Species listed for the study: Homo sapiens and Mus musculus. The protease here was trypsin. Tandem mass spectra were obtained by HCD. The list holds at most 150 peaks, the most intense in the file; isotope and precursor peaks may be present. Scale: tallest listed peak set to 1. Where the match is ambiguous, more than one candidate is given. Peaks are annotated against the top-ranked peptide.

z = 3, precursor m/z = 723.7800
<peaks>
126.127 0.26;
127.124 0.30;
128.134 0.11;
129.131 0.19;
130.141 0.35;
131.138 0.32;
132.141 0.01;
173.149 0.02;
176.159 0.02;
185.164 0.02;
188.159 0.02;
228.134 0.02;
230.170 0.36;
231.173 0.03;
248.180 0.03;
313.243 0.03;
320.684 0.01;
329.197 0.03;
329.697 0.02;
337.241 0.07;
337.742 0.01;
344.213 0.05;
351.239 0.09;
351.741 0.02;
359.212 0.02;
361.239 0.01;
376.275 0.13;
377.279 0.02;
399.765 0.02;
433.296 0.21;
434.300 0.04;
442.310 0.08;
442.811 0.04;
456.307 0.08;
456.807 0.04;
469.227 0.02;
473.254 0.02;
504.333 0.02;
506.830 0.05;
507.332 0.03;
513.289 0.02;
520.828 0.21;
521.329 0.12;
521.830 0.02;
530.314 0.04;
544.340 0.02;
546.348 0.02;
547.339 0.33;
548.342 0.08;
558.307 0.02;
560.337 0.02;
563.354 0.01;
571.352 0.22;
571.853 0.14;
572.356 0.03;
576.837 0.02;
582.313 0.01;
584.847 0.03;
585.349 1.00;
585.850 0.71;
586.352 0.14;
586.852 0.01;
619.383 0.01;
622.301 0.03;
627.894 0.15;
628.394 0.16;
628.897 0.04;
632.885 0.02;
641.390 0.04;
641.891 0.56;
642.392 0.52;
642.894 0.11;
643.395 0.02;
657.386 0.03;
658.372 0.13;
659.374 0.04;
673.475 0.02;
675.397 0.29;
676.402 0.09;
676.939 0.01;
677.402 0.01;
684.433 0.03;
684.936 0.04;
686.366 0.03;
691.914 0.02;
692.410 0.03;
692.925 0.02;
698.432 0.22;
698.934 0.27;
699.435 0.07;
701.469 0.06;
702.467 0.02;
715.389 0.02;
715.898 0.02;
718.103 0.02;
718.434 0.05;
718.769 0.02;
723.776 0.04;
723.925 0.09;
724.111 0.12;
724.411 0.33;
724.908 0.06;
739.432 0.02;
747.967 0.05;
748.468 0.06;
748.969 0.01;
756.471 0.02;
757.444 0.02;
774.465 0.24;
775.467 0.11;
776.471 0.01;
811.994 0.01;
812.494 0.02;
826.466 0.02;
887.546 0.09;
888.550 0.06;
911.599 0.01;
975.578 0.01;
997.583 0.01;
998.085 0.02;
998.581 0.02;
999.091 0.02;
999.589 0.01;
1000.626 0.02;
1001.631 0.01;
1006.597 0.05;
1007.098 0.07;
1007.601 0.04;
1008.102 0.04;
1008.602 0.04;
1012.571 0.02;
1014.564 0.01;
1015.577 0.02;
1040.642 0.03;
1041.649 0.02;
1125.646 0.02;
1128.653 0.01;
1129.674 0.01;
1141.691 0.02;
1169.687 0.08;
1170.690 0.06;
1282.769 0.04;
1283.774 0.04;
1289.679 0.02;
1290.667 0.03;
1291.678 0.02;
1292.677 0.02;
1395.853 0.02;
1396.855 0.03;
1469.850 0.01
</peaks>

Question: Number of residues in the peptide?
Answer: Peptide length = 13 residues.

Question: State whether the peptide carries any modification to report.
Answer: Yep: a TMT 6/10/11-plex tag on the N-terminus, a TMT 6/10/11-plex tag on K2 and a TMT 6/10/11-plex tag on K13.

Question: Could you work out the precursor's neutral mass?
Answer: The calculation (m/z − 1.00728) × 3 returns 2168.318 Da.

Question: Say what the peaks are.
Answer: y1 +K[TMT6plex] at 376.275 | y2 +G at 433.296 | y3 +N at 547.339 | y4 +Q at 675.397 | y5 +V at 774.465 | y6 +I at 887.546 | y7 +I at 1000.626 | y8 +E at 1129.674 | b1 +[TMT6plex]-N at 344.213 | b2 +K[TMT6plex] at 701.469 | b2++ at 351.239 | b3++ +P at 399.765 | b4 +I at 911.599 | b4++ at 456.307 | b5 +E at 1040.642 | b5++ at 520.828 | b6 +E at 1169.687 | b6++ at 585.349 | b7 +I at 1282.769 | b7++ at 641.891 | b8 +I at 1395.853 | b8++ at 698.432 | b9++ +V at 747.967 | b10++ +Q at 811.994 | y3-NH3 at 530.314 | y4-H2O at 657.386 | y4-NH3 at 658.372 | y5-NH3 at 757.444 | b6-NH3++ at 576.837 | b7-H2O++ at 632.885 | a2 at 673.475 | a6 at 1141.691 | precursor-NH3+++ at 718.103 | precursor+++ at 723.776 | internal VQ at 228.134 | internal PIEE at 469.227 | internal PIEEI at 582.313 | intact tag at 230.170 | reporter ion at 126.127 | reporter ion at 127.124 | reporter ion at 128.134 | reporter ion at 129.131 | reporter ion at 130.141 | reporter ion at 131.138 | reporter ion isotope at 132.141 | intact tag isotope at 231.173 | b2++ isotope at 351.741 | y1 isotope at 377.279 | y2 isotope at 434.300 | b4++ isotope at 456.807 | b5++ isotope at 521.329 | b5++ 2nd isotope at 521.830 | y3 isotope at 548.342 | b6++ isotope at 585.850 | b6++ 2nd isotope at 586.352 | b6++ 3rd isotope at 586.852 | b7++ isotope at 642.392 | b7++ 2nd isotope at 642.894 | b7++ 3rd isotope at 643.395 | y4-NH3 isotope at 659.374 | y4 isotope at 676.402 | y4 2nd isotope at 677.402 | b8++ isotope at 698.934 | b8++ 2nd isotope at 699.435 | b2 isotope at 702.467 | precursor-NH3+++ isotope at 718.434 | precursor-NH3+++ 2nd isotope at 718.769 | b9++ isotope at 748.468 | b9++ 2nd isotope at 748.969 | y5 isotope at 775.467 | y5 2nd isotope at 776.471 | b10++ isotope at 812.494 | y6 isotope at 888.550 | y7 isotope at 1001.631 | b5 isotope at 1041.649 | b6 isotope at 1170.690 | b7 isotope at 1283.774 | b8 isotope at 1396.855

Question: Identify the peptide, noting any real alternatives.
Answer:
1. [TMT6plex]-NK[TMT6plex]PIEEIIVQNGK[TMT6plex] - very high, 99%

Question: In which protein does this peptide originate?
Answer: Rab GDP dissociation inhibitor beta (GDI2, P50395, Homo sapiens), residues 252 to 264; it is shared, with other genes numbering 1.